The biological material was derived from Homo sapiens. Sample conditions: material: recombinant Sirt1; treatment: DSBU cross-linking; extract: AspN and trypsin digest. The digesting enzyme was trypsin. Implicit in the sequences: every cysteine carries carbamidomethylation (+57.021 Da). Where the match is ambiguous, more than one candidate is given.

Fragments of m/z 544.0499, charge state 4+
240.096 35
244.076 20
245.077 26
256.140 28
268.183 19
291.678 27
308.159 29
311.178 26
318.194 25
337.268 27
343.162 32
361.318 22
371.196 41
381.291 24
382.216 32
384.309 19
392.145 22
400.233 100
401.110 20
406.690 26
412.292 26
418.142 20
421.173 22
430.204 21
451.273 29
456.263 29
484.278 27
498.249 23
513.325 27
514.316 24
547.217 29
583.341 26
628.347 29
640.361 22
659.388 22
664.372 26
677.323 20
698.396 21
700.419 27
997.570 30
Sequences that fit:
1) RKDINTIEDAVKLLQECK (0.60)
2) none of these (0.40)
Observed mass: 2172.170 Da
Fragment ions: {"382.216": "b3-18", "400.233": "b3", "547.217": "y4-17", "628.347": "b11^2", "677.323": "y5"}